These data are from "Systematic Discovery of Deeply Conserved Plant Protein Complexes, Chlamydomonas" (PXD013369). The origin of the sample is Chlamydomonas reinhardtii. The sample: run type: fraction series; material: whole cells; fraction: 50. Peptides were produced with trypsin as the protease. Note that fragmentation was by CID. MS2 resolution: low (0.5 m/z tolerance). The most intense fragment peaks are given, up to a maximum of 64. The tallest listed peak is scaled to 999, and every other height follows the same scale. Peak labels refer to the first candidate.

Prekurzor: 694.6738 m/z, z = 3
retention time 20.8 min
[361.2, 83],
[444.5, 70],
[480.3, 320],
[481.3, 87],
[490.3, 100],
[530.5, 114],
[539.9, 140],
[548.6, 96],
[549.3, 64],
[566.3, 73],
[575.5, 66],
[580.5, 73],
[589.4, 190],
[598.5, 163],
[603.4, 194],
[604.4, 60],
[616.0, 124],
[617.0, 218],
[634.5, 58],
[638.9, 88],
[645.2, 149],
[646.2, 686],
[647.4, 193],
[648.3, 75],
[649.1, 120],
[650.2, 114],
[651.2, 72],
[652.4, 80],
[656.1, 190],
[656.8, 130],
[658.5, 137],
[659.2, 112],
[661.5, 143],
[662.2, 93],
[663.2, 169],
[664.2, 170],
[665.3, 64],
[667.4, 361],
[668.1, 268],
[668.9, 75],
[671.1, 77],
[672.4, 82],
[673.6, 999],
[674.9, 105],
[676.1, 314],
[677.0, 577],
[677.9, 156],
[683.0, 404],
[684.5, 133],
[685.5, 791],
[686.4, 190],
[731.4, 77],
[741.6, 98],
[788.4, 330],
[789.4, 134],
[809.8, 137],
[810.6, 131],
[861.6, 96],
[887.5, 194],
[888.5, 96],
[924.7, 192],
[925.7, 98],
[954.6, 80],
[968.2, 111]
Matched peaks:
361.2,y3+ +GER
490.3,y4+ +E
603.4,y5+ +L
731.4,y6+ +K
788.4,y7+ +G
887.5,y8+ +V
444.5,y8++
741.6,y14++
924.7,y18++
968.2,y19++ +S
598.5,b12++
861.6,b17++
954.6,b19++ +GE
589.4,b12-H2O++
667.4,b14-H2O++
676.1,b14++ or y13-H2O++
604.4,y5+ isotope
789.4,y7+ isotope
888.5,y8+ isotope
Best hit: M[Oxidation]SGGDHLHSGTVVGKLEGER 0.99
PTMs: oxidation on M1 | Theoretical neutral mass: 2080.9960 Da | Explained intensity: 26%